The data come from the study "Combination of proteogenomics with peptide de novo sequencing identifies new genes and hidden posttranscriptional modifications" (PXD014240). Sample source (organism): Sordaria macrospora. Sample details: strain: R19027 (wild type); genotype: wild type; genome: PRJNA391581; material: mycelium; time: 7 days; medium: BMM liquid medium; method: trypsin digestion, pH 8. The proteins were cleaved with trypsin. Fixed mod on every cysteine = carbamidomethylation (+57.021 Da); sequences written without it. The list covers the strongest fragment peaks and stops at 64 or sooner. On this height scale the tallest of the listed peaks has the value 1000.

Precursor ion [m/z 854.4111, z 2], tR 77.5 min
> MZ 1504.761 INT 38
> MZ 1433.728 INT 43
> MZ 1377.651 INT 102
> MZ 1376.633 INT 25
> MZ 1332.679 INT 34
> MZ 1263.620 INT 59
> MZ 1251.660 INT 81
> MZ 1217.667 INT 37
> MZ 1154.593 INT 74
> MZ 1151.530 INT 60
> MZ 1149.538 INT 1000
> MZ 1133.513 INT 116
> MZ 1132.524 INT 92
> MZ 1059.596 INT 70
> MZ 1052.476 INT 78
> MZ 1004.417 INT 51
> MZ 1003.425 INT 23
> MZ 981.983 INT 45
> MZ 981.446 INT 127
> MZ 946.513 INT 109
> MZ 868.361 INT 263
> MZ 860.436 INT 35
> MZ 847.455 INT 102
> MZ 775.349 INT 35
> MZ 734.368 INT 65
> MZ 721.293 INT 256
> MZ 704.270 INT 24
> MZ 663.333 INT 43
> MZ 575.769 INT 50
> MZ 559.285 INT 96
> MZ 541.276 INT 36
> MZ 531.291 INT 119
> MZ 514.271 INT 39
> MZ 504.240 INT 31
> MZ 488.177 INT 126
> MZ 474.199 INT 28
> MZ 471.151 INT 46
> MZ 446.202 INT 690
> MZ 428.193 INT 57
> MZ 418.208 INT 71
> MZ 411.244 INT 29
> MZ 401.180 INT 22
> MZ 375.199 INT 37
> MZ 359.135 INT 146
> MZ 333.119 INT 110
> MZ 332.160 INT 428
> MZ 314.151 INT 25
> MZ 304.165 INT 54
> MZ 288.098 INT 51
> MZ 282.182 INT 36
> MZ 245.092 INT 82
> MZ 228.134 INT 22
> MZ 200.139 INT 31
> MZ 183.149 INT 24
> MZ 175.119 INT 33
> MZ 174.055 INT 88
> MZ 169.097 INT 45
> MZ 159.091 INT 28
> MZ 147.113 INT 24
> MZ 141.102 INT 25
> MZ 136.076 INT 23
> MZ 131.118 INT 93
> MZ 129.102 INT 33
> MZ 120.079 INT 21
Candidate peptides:
#1 LW(diox)NLPALFGCENNK, strong
Modifications: dioxidation on W2
Chemical formula: C76H114N20O23S
Calculated mass: 1706.8086 Da
Precursor mass error: -0.6 ppm
Intensity explained: 63%
Bonds covered: 10 of 13
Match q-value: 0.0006
Protein match: Pyruvate dehydrogenase E1 component subunit alpha, mitochondrial (SMACR_05316, A0A8S8ZWJ1)
Protein's organism: Sordaria macrospora
Observed mass: 1706.808 Da
Residues the ladder does not order: L1-W2, G9-C10
Annotation:
- y1, 147.113
- y3, 375.199
- y4, 504.240
- y6, 721.293
- y7, 868.361
- y8, 981.446
- y9, 1052.476
- y10, 1149.538
- b2, 332.160
- b3, 446.202
- b4, 559.285
- y1-H2O, 129.102
- y6-NH3, 704.270
- b2-H2O, 314.151
- b3-H2O, 428.193
- b4-H2O, 541.276
- a2, 304.165
- a3, 418.208
- a4, 531.291
- internal PA-CO, 141.102
- internal PA, 169.097
- internal NL-CO, 200.139
- internal NL, 228.134
- internal LPA, 282.182
- internal W(diox)N, 333.119
- immonium F, 120.079
- immonium W, 159.091